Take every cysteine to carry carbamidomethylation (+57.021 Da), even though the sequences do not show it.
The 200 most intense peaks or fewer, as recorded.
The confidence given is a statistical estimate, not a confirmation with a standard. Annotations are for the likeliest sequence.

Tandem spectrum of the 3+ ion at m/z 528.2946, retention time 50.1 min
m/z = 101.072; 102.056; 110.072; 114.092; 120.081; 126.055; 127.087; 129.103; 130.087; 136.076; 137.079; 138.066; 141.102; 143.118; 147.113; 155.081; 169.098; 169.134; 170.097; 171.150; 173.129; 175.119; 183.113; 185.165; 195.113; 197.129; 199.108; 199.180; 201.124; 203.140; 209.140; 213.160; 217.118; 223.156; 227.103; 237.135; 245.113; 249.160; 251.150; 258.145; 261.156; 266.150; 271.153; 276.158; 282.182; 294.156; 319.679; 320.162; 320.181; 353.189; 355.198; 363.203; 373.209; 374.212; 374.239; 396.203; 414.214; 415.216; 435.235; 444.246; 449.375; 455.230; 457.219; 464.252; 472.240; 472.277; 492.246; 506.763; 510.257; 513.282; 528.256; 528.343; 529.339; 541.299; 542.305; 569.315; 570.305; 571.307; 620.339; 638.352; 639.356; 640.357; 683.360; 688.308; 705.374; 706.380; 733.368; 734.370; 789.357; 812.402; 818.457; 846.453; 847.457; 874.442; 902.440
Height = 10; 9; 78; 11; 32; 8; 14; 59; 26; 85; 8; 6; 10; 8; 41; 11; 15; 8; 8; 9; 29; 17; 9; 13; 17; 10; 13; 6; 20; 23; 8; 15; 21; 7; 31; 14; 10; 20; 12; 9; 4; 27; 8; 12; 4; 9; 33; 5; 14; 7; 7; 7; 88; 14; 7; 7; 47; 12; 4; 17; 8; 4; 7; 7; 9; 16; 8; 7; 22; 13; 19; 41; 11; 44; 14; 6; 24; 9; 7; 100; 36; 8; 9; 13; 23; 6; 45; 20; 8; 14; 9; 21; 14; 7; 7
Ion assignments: 147.113 y1 +K, 276.158 y2 +E, 373.209 y3 +P, 444.246 y4 +A, 541.299 y5 +P, 271.153 y5^2, 638.352 y6 +P, 319.679 y6^2, 414.214 b3 +YLH, 513.282 b4 +V, 570.305 b5 +G, 733.368 b6 +Y, 846.453 b7 +I, 129.103 y1-H2O, 130.087 y1-NH3, 258.145 y2-H2O, 355.198 y3-H2O, 620.339 y6-H2O, 396.203 b3-H2O, 249.160 a2, 705.374 a6, 818.457 a7, 141.102 PA-CO internal, 169.098 PA internal, 169.134 VP-CO internal, 185.165 IV-CO internal, 195.113 PP internal, 197.129 VP internal, 199.108 PE-CO internal, 209.140 HV-CO internal, 213.160 IV internal, 223.156 LH-CO internal, 227.103 PE internal, 237.135 HV internal, 251.150 LH internal, 266.150 PPA internal, 294.156 HVG internal, 320.162 VGY internal, 363.203 PPAP internal, 457.219 HVGY internal, 492.246 PPAPE internal, 102.056 imm. E, 110.072 imm. H, 136.076 imm. Y, 137.079 imm. Y isotope, 320.181 y6^2 isotope, 374.212 y3 isotope, 415.216 b3 isotope, 542.305 y5 isotope, 571.307 b5 isotope, 639.356 y6 isotope, 640.357 y6 2nd isotope, 706.380 a6 isotope, 734.370 b6 isotope, 847.457 b7 isotope
Likeliest peptide: YLHVGYIVPPAPEK, 0.99
Formula: C77H115N17O19 | Theoretical neutral mass: 1581.8555 Da | Explained intensity: 71% | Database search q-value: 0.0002 | Measured neutral mass: 1581.862 Da

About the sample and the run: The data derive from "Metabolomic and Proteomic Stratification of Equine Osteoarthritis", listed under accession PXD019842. Biological source: Equus caballus. Experimental condition: material: synovial fluid; extract: ProteoMiner depleted. Proteins were subjected to digestion with trypsin. The data come from Q Exactive.